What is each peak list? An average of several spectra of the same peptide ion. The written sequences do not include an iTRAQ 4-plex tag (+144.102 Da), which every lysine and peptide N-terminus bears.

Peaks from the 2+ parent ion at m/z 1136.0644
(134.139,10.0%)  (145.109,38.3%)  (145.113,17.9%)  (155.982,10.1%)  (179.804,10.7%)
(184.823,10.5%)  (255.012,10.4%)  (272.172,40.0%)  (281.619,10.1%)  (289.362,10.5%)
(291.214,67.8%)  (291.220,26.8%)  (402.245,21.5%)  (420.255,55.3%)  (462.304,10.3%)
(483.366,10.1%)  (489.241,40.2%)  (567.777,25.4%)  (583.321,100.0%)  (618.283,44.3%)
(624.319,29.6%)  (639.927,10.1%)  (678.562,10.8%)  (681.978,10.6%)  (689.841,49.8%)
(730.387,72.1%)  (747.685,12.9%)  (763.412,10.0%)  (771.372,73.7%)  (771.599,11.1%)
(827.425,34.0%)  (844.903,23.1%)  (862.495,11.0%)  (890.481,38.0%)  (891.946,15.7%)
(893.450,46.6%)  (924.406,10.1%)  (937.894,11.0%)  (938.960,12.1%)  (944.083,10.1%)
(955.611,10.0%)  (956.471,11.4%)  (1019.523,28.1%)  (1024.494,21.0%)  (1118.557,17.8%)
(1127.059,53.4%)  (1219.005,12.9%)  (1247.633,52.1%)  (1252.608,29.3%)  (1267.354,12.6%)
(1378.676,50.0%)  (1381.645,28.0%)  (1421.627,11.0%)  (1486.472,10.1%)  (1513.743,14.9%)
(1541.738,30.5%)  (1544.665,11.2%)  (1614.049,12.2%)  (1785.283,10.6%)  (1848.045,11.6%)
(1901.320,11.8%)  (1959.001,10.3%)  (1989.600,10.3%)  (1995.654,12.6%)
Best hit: GSAEEKEDLMYFYEK
Probability correct: 99%
Other contenders: -
Calculated monoisotopic mass: 2270.1142 Da
Annotation: {"cleaved tag": 145.109, "y1": 291.214, "y2-H2O": 402.245, "y2": 420.255, "b4": 489.241, "b8++": 567.777, "y3": 583.321, "b5": 618.283, "b9++": 624.319, "b10++": 689.841, "y4": 730.387, "b11++": 771.372, "y10++": 827.425, "b12++": 844.903, "a6": 862.495, "b6": 890.481, "y11++": 891.946, "y5": 893.450, "y12++": 956.471, "b7": 1019.523, "y6": 1024.494, "p-H2O++": 1127.059, "b9": 1247.633, "y8": 1252.608, "b10": 1378.676, "y9": 1381.645, "a11": 1513.743, "b11": 1541.738}

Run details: Sample: Plasmodium falciparum. The fragments were produced by HCD.